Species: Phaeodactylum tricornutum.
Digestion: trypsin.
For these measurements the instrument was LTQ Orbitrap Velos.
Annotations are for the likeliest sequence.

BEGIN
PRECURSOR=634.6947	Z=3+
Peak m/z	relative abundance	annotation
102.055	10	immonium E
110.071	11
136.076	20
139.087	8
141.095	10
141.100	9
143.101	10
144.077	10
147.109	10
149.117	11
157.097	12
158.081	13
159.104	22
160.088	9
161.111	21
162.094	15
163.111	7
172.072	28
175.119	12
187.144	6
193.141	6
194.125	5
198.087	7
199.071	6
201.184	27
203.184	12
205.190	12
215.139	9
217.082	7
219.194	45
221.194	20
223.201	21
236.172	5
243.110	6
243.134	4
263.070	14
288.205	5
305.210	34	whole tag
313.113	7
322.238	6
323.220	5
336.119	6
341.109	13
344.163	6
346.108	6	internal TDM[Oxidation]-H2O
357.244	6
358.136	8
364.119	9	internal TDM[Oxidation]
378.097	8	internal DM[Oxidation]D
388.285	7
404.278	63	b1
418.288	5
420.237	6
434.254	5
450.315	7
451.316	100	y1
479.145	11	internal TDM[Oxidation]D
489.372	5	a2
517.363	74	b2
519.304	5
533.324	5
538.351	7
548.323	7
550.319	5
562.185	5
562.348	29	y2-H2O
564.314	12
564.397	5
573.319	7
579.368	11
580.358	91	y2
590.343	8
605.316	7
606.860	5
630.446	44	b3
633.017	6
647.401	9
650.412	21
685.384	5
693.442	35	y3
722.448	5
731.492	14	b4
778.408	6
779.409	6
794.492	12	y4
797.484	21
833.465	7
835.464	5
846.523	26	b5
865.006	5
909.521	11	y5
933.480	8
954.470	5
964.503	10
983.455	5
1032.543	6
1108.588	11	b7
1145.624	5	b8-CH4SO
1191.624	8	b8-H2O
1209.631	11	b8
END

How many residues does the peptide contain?
Residue count: 11.

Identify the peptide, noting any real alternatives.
{"[iTRAQ8plex]-VIITDM[Oxidation]DTIEK[iTRAQ8plex]": "very high"}

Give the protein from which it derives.
Ubiquitin-activating enzyme E1, protein 1 (UBA1, B7FYG1), residues 518 to 528.

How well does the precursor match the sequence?
With a calculated m/z of 634.6953, the error comes to -1.0 ppm.

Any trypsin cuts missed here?
No site was missed.